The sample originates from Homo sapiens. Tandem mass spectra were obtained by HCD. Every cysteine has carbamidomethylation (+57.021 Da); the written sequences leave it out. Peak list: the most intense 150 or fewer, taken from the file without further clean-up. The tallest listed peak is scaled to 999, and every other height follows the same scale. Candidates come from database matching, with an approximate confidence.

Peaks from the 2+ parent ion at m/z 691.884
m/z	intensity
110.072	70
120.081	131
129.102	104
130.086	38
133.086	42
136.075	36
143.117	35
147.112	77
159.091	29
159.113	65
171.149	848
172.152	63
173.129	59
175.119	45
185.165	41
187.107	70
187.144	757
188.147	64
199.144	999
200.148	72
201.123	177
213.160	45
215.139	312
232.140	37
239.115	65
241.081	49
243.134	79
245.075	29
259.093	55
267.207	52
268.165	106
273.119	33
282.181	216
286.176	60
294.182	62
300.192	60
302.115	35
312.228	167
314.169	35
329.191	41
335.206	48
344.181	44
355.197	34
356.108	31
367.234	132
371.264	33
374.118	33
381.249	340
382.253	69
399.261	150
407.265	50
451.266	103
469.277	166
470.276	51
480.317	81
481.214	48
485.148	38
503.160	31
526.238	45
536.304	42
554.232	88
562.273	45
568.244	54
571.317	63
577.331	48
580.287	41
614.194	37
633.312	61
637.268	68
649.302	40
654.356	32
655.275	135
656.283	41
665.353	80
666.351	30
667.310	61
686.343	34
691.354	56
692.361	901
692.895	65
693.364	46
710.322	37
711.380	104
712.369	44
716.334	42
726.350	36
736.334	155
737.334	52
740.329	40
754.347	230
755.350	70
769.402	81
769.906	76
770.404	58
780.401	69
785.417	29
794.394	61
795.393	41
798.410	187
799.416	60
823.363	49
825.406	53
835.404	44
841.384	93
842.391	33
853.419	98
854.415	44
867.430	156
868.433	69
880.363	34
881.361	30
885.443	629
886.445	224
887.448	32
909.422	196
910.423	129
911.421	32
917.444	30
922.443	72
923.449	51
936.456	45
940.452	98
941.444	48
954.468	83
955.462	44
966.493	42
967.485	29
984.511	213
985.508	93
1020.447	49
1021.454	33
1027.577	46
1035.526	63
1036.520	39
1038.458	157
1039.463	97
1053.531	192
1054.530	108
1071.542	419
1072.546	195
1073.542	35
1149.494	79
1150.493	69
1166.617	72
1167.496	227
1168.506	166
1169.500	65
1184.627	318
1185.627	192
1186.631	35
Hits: {"VVLSVSSGGQHTVL": "confident"}
Modified residues: none
Chemical formula: C60H103N17O20
Calculated mass: 1381.7565 Da
Explained intensity: 47%
Cleavages seen: 8 of 13
Organism: Homo sapiens
Stretches of unproven order: G9-Q10, H11-L14
Ions assigned: 199.144 is b2, 171.149 is a2, 885.443 is y9, 1071.542 is y11, 381.249 is b4-18, 1184.627 is y12, 886.445 is y9 M+1, 282.181 is int VLS-18, 984.511 is y10, 1072.546 is y11 M+1, 1185.627 is y12 M+1, 1053.531 is y11-18, 798.410 is y8, 201.123 is int LS, 312.228 is b3, 469.277 is y4, 867.430 is y9-18, 399.261 is b4, 1054.530 is y11-18 M+1, 711.380 is y7, 451.266 is y4-18, 985.508 is y10 M+1, 480.317 is b5-18, 1166.617 is y12-18, 200.148 is b2 M+1, 110.072 is imm H, 187.107 is int SV, 780.401 is y8-18, 382.253 is b4-18 M+1, 868.433 is y9-18 M+1, 159.113 is int SV-28, 239.115 is int HT, 172.152 is a2 M+1, 799.416 is y8 M+1, 300.192 is int VLS, 173.129 is int LS-28, 470.276 is y4 M+1, 213.160 is y2-18, 966.493 is y10-18, 1073.542 is y11 M+2, 1186.631 is y12 M+2, 371.264 is a4, 887.448 is y9 M+2, 654.356 is y6